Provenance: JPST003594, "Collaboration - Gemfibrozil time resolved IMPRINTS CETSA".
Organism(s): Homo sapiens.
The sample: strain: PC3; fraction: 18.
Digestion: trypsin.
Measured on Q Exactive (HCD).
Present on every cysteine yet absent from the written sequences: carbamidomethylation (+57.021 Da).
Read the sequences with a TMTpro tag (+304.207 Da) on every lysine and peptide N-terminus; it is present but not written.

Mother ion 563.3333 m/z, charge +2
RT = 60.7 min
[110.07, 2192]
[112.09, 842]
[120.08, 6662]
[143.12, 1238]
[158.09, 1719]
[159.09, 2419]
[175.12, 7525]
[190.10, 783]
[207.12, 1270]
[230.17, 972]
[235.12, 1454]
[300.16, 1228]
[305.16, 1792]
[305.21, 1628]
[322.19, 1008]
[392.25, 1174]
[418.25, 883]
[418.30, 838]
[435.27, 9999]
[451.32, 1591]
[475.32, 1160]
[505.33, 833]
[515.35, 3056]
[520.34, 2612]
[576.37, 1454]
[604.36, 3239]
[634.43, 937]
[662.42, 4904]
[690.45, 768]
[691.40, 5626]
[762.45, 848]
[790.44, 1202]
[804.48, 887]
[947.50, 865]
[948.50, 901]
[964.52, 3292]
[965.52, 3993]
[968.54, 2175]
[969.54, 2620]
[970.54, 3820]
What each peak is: 175.12 -> y1 +R, 322.19 -> y2 +F, 435.27 -> y3 +L, 392.25 -> b1 +S, 505.33 -> b2 +L, 576.37 -> b3 +A, 691.40 -> b4 +D, 804.48 -> b5 +L, 158.09 -> y1-NH3, 305.16 -> y2-NH3, 418.25 -> y3-NH3, 300.16 -> LAD internal, 112.09 -> Imm-R-NH3, 120.08 -> Imm-F, 305.21 -> whole tag
Hits: {"SLADLFR": "near certain"}
PTMs: only the fixed ones
Chemical formula: C45[13C]7H85N11[15N]2O14
Monoisotopic mass: 1124.6514 Da
Error: +0.5 ppm
Intensity explained: 47%
Bond coverage: 6 of 6
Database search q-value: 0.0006
From protein: Transforming acidic coiled-coil-containing protein 2 (TACC2, O95359)
Residues: 2831-2837
Taxon: Homo sapiens
Measured neutral mass: 1124.652 Da
Stretches of unproven order: none